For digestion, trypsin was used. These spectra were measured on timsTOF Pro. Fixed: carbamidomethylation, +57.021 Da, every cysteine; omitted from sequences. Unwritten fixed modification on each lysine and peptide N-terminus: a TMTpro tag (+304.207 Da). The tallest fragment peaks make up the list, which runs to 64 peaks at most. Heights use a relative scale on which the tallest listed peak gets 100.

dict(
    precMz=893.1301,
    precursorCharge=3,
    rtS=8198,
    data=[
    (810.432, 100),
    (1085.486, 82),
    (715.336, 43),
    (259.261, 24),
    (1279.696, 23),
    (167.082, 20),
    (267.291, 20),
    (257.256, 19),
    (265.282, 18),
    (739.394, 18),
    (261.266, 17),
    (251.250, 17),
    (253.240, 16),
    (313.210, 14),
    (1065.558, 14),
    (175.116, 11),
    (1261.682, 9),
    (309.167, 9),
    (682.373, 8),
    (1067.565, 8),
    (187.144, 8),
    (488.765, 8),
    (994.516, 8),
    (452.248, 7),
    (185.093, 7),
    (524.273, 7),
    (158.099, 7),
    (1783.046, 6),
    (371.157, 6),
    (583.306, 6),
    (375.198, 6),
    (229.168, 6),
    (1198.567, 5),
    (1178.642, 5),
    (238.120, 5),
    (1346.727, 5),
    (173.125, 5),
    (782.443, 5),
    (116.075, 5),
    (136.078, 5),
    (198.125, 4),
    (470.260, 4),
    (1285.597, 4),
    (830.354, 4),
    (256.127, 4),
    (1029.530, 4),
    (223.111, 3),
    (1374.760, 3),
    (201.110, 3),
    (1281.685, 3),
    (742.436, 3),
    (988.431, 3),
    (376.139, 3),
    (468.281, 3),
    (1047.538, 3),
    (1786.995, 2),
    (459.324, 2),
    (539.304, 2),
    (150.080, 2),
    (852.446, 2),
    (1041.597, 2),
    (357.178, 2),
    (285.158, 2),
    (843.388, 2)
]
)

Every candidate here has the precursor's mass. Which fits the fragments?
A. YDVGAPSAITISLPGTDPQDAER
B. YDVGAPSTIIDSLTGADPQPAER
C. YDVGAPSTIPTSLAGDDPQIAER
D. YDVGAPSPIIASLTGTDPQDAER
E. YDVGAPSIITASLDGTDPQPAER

A = YDVGAPSAITISLPGTDPQDAER.

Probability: 99%
Assignments: 136.078 imm(Y) | 167.082 int(PS-H2O) | 175.116 y1 | 185.093 int(PS) | 238.120 int(APS-H2O) | 256.127 int(APS) | 371.157 int(PGTD) | 375.198 y3 | 468.281 b1 | 470.260 int(PSAIT) | 583.306 b2 | 682.373 b3 | 715.336 y6 | 739.394 b4 | 810.432 b5 | 830.354 y7 | 988.431 y9 | 994.516 b7 | 1047.538 b8-H2O | 1065.558 b8 | 1085.486 y10 | 1178.642 b9 | 1198.567 y11 | 1261.682 b10-H2O | 1279.696 b10 | 1285.597 y12 | 1374.760 b11-H2O